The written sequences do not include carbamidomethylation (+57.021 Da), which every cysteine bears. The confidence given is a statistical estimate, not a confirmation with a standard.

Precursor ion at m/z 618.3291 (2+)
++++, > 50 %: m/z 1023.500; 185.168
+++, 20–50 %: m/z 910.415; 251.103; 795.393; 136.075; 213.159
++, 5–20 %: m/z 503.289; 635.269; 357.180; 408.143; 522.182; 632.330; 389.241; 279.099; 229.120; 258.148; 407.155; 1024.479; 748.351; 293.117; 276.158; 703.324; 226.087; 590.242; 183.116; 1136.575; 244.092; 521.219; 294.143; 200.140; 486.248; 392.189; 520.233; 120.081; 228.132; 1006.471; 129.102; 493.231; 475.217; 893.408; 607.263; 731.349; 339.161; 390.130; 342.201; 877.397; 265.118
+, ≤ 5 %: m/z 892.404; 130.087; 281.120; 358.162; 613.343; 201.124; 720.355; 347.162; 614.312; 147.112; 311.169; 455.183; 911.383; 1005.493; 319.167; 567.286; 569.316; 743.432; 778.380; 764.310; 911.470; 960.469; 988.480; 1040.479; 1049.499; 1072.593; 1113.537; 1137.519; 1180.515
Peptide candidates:
  VILDYENLEK	99%
Modifications: none | Elemental formula: C56H90N12O19 | Precursor error: -0.7 ppm | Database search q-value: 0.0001 | Protein match: Purine nucleoside phosphorylase (PNP, G1SN21) | Protein positions: 245-254 | Protein's organism: Oryctolagus cuniculus | Order not fixed by the main ion series: none
Peak identities:
1023.500: y8
185.168: a2
910.415: y7
251.103: internal DY-CO
795.393: y6
136.075: Y immonium
213.159: b2
503.289: y4
357.180: internal ENL
408.143: internal DYE
522.182: internal DYEN
632.330: y5
389.241: y3
279.099: internal DY
229.120: internal LD
258.148: y2-H2O
407.155: internal YEN
276.158: y2
1136.575: y9
244.092: internal EN
486.248: y4-NH3
1006.471: y8-NH3
129.102: y1-H2O
390.130: internal DYE-H2O
342.201: internal ILD
892.404: y7-H2O
130.087: y1-NH3
201.124: internal LD-CO
614.312: y5-H2O
147.112: y1
1005.493: y8-H2O

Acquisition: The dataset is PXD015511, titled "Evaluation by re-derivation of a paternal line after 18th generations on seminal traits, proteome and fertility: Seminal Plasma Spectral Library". The sample was obtained from Oryctolagus cuniculus. Experimental condition: strain: paternal line R; material: seminal plasma; extract: 1D SDS-PAGE gel slices, in-gel trypsin digest. The peptides result from digestion with trypsin. Instrument used: TripleTOF 5600.